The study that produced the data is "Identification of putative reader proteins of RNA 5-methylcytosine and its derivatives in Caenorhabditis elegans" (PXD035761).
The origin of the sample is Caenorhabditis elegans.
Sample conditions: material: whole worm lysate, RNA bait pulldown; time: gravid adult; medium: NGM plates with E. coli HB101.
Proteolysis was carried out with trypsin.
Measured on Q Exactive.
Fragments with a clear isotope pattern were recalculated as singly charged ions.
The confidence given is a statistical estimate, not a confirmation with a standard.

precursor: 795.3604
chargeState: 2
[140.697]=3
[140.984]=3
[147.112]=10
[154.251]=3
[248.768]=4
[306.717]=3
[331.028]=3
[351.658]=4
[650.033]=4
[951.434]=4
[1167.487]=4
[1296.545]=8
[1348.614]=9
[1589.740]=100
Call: RELEYMETDEFK - probable
Mods: none | Molecular formula: C69H104N16O25S | Calculated mass: 1588.7079 Da | Explained intensity: 16% | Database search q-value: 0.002 | From protein: Uncharacterized helicase C28H8.3 (C28H8.3, Q09475) | Protein's organism: Caenorhabditis elegans | Precursor neutral mass: 1588.706 Da | Order not fixed by the main ion series: R1-E7, T8-D9
Fragment ions: y1 +K = 147.112; b7 = 951.434; b9 +TD = 1167.487; b10 +E = 1296.545